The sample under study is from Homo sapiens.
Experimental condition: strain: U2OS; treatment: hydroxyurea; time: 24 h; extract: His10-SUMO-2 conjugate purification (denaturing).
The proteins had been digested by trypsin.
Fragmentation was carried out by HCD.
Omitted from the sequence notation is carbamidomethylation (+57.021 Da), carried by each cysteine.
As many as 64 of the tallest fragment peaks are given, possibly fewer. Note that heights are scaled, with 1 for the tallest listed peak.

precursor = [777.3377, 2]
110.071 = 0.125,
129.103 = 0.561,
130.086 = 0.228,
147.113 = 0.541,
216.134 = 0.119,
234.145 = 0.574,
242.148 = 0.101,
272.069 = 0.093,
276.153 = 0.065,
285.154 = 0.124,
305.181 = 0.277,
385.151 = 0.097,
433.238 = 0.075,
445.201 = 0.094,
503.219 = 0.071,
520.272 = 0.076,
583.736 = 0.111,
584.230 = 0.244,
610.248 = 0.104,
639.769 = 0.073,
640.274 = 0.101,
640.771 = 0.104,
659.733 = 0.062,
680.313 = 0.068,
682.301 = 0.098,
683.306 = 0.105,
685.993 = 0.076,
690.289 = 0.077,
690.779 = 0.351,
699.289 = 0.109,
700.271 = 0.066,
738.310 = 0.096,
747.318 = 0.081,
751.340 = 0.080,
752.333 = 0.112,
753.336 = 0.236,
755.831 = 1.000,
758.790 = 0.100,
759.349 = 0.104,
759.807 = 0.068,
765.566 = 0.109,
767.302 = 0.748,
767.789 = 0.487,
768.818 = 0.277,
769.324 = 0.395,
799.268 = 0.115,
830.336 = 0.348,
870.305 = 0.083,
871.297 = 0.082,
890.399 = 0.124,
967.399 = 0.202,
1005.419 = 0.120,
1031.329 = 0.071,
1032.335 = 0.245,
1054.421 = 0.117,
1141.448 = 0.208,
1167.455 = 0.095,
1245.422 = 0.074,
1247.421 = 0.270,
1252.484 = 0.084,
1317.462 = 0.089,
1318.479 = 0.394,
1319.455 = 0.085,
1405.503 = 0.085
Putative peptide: [Carbamyl]-LQQSSHGYSCSEK
Certainty: confident, 99%
Elemental formula: C62H96N20O25S | Calculated monoisotopic mass: 1552.6576 Da | Precursor error: +2.1 ppm | Share of listed intensity explained: 36% | From protein: Integral membrane protein GPR180 (GPR180, Q86V85) | Location: 82-94 | Taxon: Homo sapiens | Order not fixed by the main ion series: G7-Y8, S9-S11
What each peak is:
imm(H)	110.071
a1	129.103
y1-NH3	130.086
y1	147.113
y2	276.153
b2	285.154
y5	610.248
b11++	639.769
b11++ isotope	640.274
b11++ 2nd isotope	640.771
y12-H2O++	690.289
y12-NH3++	690.779
y12++	699.289
p-NH3++	768.818
p-NH3++ isotope	769.324
y7	830.336
y8	967.399
y9	1054.421
y10	1141.448
y11-NH3	1252.484